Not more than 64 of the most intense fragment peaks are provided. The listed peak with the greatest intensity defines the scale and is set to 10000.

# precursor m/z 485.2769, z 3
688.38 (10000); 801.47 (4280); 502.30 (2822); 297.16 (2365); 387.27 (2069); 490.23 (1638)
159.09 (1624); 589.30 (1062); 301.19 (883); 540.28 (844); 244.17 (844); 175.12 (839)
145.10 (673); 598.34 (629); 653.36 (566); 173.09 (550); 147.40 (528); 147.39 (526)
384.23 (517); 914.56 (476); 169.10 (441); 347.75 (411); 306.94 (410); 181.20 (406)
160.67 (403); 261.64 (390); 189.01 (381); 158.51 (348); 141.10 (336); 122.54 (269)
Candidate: TAAPAQLLWDIVR (prob. 99%)
Theoretical neutral mass: 1452.8089 Da
Explained intensity: 74%
From protein: tRNA (guanine(26)-N(2))-dimethyltransferase (LOC113493799, A0A7E5VH22)
Organism: Trichoplusia ni
Observed mass: 1452.809 Da
Residues whose order the peaks leave open: T1-A2, A3-Q6, I11-V12
Fragment matches:
688.38,y5+
801.47,y6+
502.30,y4+
297.16,internal PAQ
387.27,y3+
159.09,W immonium
540.28,b6+
175.12,y1+
145.10,a2+
653.36,b7+
173.09,b2+
914.56,y7+
169.10,internal AP
141.10,internal AP-CO

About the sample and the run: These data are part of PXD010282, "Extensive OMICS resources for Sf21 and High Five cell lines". The study's record names Spodoptera frugiperda and Trichoplusia ni. Conditions of this sample: strain: High Five; material: cells; extract: tryptic peptides, high pH reversed-phase prefractionated; method: MaxQuant Andromeda peak list, HCD FTMS. For digestion, trypsin was used. Peaks come from MaxQuant's processed lists, in which most multiply charged fragments are given as 1+.